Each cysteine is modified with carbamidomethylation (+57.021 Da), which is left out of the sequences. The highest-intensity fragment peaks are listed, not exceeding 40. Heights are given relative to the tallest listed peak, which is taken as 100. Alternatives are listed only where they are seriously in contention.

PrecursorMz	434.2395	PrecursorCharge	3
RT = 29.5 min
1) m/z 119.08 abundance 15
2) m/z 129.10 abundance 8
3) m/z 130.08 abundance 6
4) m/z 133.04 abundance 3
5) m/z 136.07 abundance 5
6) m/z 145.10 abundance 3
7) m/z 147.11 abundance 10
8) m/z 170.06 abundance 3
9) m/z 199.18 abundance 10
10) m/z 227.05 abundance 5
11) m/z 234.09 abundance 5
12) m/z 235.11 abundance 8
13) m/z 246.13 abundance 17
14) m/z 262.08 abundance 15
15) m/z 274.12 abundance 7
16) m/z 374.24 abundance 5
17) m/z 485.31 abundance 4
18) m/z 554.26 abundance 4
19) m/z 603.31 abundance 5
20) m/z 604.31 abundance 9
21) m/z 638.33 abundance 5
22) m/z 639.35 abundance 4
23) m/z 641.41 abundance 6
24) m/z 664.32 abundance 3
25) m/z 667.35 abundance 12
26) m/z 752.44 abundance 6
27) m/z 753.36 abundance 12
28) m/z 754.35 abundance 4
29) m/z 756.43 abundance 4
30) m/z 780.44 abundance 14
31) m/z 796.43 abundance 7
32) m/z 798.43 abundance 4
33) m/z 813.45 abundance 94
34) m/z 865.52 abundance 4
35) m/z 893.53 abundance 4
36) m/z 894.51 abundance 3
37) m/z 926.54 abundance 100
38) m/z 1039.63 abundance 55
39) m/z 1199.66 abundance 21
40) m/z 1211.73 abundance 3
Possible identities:
1. TCLLGDRPQLK (confident, 99%)
Theoretical neutral mass: 1299.6969 Da; Mass error: -0.2 ppm; Matched intensity: 71%; Bond coverage: 8 of 10; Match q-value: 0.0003; Observed mass: 1299.697 Da; Residues whose order the peaks leave open: P8-L10
Ion assignments:
129.10 → y1-H2O
130.08 → y1-NH3
133.04 → C(cam) immonium
147.11 → y1
234.09 → a2
246.13 → internal-CL-CO
262.08 → b2
274.12 → internal-CL
485.31 → y4
641.41 → y5
756.43 → y6
796.43 → y7-NH3
813.45 → y7
926.54 → y8
1039.63 → y9
1199.66 → y10

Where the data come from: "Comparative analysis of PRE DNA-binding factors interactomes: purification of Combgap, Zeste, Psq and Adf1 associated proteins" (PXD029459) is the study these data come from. The origin of the sample is Drosophila melanogaster. S2 nuclear extract immunoprecipitated with antibody-coupled protein A Sepharose, SDS elution, TCA precipitation, SDC reduction/alkylation, trypsin digestion, SDB-RPS StageTip cleanup; nanoLC C18 reverse phase, Orbitrap Fusion Lumos, DDA with HCD. The sample: strain: S2 cells; material: nuclear extract; extract: immunoprecipitation eluate. Protease: trypsin. The measurements were made on Orbitrap Fusion Lumos.